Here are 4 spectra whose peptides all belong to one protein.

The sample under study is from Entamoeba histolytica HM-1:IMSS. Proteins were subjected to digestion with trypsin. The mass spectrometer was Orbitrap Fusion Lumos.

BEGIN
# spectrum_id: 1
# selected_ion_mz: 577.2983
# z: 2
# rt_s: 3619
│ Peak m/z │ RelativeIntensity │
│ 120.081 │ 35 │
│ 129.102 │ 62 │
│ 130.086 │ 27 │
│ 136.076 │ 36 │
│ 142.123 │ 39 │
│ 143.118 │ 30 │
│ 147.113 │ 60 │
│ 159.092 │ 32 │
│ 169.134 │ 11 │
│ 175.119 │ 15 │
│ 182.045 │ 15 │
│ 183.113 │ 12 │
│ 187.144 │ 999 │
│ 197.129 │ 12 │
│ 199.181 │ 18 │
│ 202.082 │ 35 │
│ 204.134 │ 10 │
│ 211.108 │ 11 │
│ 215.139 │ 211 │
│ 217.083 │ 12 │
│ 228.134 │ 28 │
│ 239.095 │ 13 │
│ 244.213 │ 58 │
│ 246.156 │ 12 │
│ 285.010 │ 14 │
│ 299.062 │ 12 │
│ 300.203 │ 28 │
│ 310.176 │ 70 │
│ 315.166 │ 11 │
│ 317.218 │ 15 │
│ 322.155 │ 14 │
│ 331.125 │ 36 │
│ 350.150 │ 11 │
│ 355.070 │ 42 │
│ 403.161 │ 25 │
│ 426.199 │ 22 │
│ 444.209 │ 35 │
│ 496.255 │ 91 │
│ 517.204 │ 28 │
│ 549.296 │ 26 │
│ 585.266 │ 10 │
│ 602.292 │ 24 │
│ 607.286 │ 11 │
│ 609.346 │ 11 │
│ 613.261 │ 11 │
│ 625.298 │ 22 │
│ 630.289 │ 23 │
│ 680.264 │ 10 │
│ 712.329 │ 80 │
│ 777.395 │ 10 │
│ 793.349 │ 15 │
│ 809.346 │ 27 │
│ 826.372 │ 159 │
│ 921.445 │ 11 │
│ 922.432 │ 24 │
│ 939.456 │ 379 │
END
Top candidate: TILNSEWYK (confidence 99%)
Fragment ions: y(1) 147.113, y(2) 310.176, y(3) 496.255, y(4) 625.298, y(5) 712.329, y(6) 826.372, y(7) 939.456, b(2) 215.139, y(1)-18 129.102, y(1)-17 130.086, y(4)-18 607.286, y(6)-17 809.346, y(7)-18 921.445, y(7)-17 922.432, b(2)-18 197.129, a(2) 187.144, internal NS 202.082, internal SE 217.083, internal LN 228.134, internal LNS 315.166, internal WY-28 322.155, internal NSE 331.125, internal WY 350.150, internal SEW 403.161, internal LNSE 444.209, internal NSEW 517.204, immonium Y 136.076, immonium W 159.092

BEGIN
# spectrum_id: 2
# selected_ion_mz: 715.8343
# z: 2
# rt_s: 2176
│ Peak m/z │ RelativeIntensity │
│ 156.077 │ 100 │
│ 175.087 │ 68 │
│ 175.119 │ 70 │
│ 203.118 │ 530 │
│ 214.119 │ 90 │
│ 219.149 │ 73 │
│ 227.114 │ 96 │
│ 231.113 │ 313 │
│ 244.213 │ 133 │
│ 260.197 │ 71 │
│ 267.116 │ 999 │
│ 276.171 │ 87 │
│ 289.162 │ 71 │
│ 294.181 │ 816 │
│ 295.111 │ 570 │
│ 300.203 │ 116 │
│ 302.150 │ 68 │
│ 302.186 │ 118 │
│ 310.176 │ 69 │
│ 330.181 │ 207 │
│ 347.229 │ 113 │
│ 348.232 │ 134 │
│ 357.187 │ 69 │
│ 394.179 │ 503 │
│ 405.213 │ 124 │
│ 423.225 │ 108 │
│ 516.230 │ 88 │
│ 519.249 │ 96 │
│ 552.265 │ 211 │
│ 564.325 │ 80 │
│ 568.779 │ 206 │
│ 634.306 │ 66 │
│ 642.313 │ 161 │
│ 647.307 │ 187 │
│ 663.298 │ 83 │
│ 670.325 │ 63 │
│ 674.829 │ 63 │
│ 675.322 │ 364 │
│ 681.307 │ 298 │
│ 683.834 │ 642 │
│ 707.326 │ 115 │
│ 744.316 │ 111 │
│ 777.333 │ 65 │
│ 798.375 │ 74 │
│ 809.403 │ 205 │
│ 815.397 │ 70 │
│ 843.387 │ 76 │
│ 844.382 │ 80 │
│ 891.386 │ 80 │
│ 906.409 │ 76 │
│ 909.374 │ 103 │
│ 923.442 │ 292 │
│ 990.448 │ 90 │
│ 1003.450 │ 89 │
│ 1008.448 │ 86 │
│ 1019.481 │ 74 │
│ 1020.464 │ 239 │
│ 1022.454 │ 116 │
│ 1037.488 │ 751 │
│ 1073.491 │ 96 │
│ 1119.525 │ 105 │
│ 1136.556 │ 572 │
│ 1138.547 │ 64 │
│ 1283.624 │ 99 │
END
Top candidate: M(ox)FVNNKEEEFK (confidence 99%)
Fragment ions: y(2) 294.181, y(3) 423.225, y(4) 552.265, y(5) 681.307, y(6) 809.403, y(7) 923.442, y(8) 1037.488, y(8)^2 519.249, y(9) 1136.556, y(9)^2 568.779, y(10) 1283.624, y(10)^2 642.313, b(2) 295.111, b(3) 394.179, b(8) 1008.448, y(2)-18 276.171, y(3)-18 405.213, y(5)-18 663.298, y(7)-17 906.409, y(8)-18 1019.481, y(8)-17 1020.464, y(9)-17 1119.525, b(2)-64 231.113, b(3)-64 330.181, b(9)-64 1073.491, a(2) 267.116, precursor-64^2 683.834, precursor-17^2 707.326, internal VN 214.119, internal NNK 357.187, internal KEEE 516.230

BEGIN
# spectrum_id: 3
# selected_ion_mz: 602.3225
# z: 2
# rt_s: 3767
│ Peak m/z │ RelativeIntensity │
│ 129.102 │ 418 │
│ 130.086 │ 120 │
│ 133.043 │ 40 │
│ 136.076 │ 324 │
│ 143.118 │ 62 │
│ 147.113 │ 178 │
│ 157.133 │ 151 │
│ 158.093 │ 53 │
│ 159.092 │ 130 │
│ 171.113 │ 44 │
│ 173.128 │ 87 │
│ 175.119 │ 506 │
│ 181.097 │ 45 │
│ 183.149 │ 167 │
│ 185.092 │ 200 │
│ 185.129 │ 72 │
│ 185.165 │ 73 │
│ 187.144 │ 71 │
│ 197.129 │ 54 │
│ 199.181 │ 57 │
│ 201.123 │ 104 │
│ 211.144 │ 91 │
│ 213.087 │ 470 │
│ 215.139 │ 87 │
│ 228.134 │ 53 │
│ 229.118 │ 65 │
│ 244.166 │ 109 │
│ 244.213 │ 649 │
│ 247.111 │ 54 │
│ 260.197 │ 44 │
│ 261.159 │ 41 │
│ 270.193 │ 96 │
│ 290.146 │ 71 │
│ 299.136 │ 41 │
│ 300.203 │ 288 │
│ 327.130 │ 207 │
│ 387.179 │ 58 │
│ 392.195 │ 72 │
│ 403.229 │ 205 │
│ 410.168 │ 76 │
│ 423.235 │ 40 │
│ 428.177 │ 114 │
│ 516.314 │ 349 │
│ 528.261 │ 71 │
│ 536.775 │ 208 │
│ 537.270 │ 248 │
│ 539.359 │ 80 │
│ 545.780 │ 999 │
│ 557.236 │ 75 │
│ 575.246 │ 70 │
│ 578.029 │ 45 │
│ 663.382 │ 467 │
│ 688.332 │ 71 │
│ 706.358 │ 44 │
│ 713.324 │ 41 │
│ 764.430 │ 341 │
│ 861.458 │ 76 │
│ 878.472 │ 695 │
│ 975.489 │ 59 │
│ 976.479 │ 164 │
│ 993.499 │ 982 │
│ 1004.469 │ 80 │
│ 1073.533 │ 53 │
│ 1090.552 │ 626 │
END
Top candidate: IPDNTFILDR (confidence 99%)
Fragment ions: y(1) 175.119, y(2) 290.146, y(3) 403.229, y(4) 516.314, y(5) 663.382, y(6) 764.430, y(7) 878.472, y(8) 993.499, y(9) 1090.552, y(9)^2 545.780, b(2) 211.144, b(6) 688.332, y(1)-17 158.093, y(8)-18 975.489, y(8)-17 976.479, y(9)-17 1073.533, y(9)-18^2 536.775, y(9)-17^2 537.270, a(2) 183.149, internal PD-28 185.092, internal LD-28 201.123, internal PD 213.087, internal LD 229.118, internal FI 261.159, internal PDN 327.130, internal PDNT 428.177, internal PDNTF 575.246

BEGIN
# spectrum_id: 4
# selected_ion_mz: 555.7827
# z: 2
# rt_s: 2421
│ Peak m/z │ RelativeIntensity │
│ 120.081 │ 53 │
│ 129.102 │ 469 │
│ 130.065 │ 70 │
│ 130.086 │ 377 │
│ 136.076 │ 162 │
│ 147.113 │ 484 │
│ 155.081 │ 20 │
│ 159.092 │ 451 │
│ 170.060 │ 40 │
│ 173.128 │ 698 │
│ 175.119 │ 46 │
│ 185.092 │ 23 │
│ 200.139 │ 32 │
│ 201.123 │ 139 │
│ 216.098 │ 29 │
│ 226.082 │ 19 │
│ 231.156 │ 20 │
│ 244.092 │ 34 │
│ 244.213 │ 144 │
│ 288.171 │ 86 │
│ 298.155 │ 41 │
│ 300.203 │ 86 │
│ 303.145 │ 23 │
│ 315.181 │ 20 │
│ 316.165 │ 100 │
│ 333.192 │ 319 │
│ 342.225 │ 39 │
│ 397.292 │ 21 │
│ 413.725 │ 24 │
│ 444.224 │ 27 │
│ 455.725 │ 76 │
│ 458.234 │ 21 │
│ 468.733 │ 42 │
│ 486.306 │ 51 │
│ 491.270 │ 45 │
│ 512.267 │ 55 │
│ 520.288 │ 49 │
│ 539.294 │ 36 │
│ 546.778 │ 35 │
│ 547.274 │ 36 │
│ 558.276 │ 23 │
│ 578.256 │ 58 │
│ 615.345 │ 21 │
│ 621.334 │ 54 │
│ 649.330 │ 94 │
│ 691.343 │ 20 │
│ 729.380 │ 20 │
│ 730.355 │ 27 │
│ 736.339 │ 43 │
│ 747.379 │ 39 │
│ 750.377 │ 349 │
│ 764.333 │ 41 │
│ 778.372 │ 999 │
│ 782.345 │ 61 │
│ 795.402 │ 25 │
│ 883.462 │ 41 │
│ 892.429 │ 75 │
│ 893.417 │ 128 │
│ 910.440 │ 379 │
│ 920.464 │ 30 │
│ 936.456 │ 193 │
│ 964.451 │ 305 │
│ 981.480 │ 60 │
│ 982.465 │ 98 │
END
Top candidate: SLYREEWK (confidence 99%)
Fragment ions: y(1) 147.113, y(2) 333.192, y(5) 747.379, y(6) 910.440, y(6)^2 455.725, y(7)^2 512.267, b(2) 201.123, b(4) 520.288, b(5) 649.330, b(6) 778.372, b(7) 964.451, y(1)-18 129.102, y(1)-17 130.086, y(2)-18 315.181, y(2)-17 316.165, y(3)-18 444.224, y(5)-17 730.355, y(6)-18 892.429, y(6)-17 893.417, a(2) 173.128, a(5) 621.334, a(6) 750.377, a(7) 936.456, precursor-18^2 546.778, precursor-17^2 547.274, internal YREE 578.256, immonium Y 136.076, immonium W 159.092

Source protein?
PPi-type phosphoenolpyruvate carboxykinase 1 (PEPCK1, C4LY96).

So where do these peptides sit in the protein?
IPDNTFILDR (85-94), MFVNNKEEEFK (503-513), SLYREEWK (581-588), TILNSEWYK (1069-1077).

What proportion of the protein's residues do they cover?
Covered residues: 38/1151 (3%).